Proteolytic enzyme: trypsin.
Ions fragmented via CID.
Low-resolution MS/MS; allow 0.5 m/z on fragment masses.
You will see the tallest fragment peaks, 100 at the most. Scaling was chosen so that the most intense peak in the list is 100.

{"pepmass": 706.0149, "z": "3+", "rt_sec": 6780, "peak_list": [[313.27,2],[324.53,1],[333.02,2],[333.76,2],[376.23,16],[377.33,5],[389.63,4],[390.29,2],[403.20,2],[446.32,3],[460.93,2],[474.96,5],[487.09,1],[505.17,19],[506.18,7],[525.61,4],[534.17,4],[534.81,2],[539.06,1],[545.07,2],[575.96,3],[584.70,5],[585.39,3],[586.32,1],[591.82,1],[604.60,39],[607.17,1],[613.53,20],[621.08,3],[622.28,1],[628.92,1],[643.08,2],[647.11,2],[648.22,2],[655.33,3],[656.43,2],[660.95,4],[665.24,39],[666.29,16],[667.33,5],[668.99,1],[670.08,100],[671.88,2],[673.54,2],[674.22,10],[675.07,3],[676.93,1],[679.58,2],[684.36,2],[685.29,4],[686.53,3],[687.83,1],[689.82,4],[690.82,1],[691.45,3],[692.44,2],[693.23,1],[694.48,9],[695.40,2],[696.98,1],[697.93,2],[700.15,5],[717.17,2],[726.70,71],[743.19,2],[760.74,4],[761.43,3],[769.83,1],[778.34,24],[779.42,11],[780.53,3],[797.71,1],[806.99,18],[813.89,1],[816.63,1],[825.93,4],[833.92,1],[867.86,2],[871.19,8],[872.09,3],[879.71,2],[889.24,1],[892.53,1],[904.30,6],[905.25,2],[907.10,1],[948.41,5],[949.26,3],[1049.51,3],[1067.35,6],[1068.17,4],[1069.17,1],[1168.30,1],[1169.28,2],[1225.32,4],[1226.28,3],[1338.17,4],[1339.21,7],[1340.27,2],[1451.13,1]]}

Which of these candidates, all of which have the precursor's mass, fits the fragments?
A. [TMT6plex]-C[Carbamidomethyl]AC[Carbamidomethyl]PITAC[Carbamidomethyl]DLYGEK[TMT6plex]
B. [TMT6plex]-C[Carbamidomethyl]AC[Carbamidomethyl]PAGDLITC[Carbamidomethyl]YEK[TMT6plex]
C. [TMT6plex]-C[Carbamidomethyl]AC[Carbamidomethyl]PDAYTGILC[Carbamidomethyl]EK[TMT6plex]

Choice C ([TMT6plex]-C[Carbamidomethyl]AC[Carbamidomethyl]PDAYTGILC[Carbamidomethyl]EK[TMT6plex]). Matches among the b and y ions: 7 for A, 6 for B and 21 for C.

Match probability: 99%
Marked peaks: {"376.23": "y1", "505.17": "y2", "665.24": "y3", "778.34": "y4", "389.63": "y4²⁺", "446.32": "y5²⁺", "948.41": "y6", "1049.51": "y7", "621.08": "b3", "904.30": "b6", "1067.35": "b7", "534.17": "b7²⁺", "584.70": "b8²⁺", "1225.32": "b9", "613.53": "b9²⁺", "670.08": "b10²⁺", "726.70": "b11²⁺", "648.22": "y3-NH3", "604.60": "b9-H2O²⁺", "377.33": "y1 13C", "506.18": "y2 13C", "666.29": "y3 13C", "779.42": "y4 13C", "905.25": "b6 13C", "949.26": "y6 13C", "1068.17": "b7 13C", "1226.28": "b9 13C"}